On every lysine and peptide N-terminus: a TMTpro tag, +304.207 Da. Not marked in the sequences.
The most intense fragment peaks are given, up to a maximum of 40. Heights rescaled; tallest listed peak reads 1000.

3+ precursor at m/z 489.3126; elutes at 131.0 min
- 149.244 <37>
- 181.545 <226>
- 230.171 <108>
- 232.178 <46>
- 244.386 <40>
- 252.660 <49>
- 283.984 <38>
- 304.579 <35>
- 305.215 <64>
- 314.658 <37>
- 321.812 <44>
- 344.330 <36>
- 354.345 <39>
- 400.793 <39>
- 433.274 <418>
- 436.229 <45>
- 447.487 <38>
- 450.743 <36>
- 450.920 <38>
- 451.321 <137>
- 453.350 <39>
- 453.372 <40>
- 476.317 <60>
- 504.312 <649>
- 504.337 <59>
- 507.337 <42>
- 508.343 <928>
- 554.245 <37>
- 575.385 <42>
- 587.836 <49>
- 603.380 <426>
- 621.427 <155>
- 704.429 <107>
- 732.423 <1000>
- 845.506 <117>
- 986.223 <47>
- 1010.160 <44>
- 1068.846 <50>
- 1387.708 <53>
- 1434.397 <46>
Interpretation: QAVELLGK (very strong)
Chemical formula: C54[13C]14H118N12[15N]4O18; Precursor error: -0.1 ppm; Bond coverage: 7 of 7; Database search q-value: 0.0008; Protein's organism: Mus musculus; Neutral mass: 1464.916 Da; Residues the ladder does not order: none
Identified fragments:
- whole tag, 305.215
- b1, 433.274
- y1, 451.321
- a2, 476.317
- b2, 504.312
- y2, 508.343
- a3, 575.385
- b3, 603.380
- y3, 621.427
- a4, 704.429
- b4, 732.423
- b5, 845.506

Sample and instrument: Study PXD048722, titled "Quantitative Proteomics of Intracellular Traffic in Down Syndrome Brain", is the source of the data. The specimen is from Mus musculus. Experimental condition: strain: Ts65Dn x B6C3F1 offspring; material: cerebral cortex synaptic fraction; extract: Triton-insoluble synaptic fraction. Digestion was done with trypsin. Analysis was carried out on Orbitrap Fusion.